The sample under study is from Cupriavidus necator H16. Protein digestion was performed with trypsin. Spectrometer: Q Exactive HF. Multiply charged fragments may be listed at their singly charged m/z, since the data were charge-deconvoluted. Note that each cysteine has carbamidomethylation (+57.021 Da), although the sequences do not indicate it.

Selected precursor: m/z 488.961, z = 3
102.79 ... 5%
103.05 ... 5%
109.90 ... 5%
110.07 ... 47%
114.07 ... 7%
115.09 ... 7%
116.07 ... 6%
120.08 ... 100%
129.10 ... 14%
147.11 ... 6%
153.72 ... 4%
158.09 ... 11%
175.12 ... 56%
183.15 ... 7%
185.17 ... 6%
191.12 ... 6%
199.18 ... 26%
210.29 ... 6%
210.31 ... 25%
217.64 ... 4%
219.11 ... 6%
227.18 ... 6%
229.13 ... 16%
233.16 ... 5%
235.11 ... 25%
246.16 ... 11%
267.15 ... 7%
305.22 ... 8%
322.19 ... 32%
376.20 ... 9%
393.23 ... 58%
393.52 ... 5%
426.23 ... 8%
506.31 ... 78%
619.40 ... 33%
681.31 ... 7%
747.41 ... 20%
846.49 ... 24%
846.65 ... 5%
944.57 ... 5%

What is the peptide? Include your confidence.
IAHPLTGGVILFAR, probability 99%

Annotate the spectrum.
175.12 y1, 246.16 y2, 393.23 y3, 506.31 y4, 619.40 y5, 322.19 b3, 747.41 b8, 846.49 b9, 158.09 y1-NH3, 229.13 y2-NH3, 376.20 y3-NH3, 191.12 internal FA-CO, 199.18 internal IL-CO, 219.11 internal FA, 227.18 internal IL, 426.23 internal PLTGG, 110.07 immonium H, 120.08 immonium F

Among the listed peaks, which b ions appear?
b3, b8 and b9.